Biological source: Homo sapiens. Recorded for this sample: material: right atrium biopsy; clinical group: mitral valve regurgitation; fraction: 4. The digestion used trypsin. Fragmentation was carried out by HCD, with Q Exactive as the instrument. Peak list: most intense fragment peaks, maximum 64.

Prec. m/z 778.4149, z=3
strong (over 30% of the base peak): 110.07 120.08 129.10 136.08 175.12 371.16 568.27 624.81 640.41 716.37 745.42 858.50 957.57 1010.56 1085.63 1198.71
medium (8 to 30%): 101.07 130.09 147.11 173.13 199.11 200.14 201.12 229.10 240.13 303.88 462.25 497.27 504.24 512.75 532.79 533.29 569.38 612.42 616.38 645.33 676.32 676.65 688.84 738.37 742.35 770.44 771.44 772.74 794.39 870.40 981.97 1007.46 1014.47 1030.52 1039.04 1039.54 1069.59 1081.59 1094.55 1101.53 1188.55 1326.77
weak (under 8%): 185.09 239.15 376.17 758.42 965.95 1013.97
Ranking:
1) KQNQQDQHQIQVLEQSILR, secure
Modifications: none
Precursor error: -0.8 ppm
Share of listed intensity explained: 48%
Backbone bonds with an ion: 11 of 18
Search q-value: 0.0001
Organism: Homo sapiens
Residues whose order the peaks leave open: K1-Q2, N3-D6, Q15-L18
Identified fragments: 101.07 is Imm-Q, 110.07 is Imm-H, 120.08 is b2-H2O(2+), 173.13 is internal SI-CO, 175.12 is y1, 201.12 is internal SI, 239.15 is b2-H2O, 240.13 is b2-NH3, 504.24 is b8(2+), 568.27 is b9(2+), 616.38 is y5, 624.81 is b10(2+), 688.84 is b11(2+), 738.37 is b12(2+), 742.35 is b6, 745.42 is y6, 772.74 is p-NH3(3+), 858.50 is y7, 870.40 is b7, 957.57 is y8, 1007.46 is b8, 1030.52 is y17-NH3(2+), 1039.04 is y17(2+), 1039.54 is y17(2+) M+1, 1085.63 is y9, 1094.55 is y18-NH3(2+), 1198.71 is y10, 1326.77 is y11